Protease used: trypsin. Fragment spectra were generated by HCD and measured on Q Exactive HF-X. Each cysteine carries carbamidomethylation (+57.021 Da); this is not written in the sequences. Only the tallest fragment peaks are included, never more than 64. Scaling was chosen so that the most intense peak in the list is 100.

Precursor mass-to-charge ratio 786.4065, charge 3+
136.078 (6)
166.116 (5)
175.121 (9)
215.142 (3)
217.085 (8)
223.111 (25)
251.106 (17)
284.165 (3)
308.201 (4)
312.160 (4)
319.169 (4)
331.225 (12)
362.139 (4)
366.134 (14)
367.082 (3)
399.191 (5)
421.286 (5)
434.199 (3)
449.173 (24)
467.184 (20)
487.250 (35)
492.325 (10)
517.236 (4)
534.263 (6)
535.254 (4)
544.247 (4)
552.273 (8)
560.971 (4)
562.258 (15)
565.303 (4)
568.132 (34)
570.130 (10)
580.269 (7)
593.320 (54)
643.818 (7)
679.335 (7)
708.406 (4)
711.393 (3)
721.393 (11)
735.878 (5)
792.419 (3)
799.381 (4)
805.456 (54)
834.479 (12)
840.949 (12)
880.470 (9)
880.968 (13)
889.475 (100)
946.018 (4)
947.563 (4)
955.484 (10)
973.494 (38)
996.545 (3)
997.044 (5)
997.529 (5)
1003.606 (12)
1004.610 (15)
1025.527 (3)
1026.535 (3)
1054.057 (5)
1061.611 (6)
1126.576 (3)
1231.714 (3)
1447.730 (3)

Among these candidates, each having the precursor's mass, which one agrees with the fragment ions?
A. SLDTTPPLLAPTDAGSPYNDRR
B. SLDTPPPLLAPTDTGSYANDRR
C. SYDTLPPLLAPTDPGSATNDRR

The answer is C. Matched b and y ions per candidate: 3 for A, 3 for B and 18 for C.

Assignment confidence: 0.99
Fragment assignments: 136.078 Y immonium, 166.116 y2++, 175.121 y1+, 215.142 internal-TL, 217.085 internal-DT, 223.111 a2+, 251.106 b2+, 308.201 internal-LPP, 331.225 y2+, 366.134 b3+, 421.286 internal-LPPL, 449.173 b4-H2O+, 467.184 b4+, 487.250 y9++, 492.325 internal-PPLLA, 552.273 a5+, 562.258 b5-H2O+, 580.269 b5+, 643.818 y12++, 679.335 y13++, 735.878 y14++, 792.419 y15++, 840.949 y16++, 880.470 y17-H2O++, 880.968 y17-NH3++, 889.475 y17++, 946.018 y18++, 955.484 y9-H2O+, 973.494 y9+, 996.545 y19++, 997.044 y19++ isotope, 1054.057 y20++, 1126.576 y21-H2O++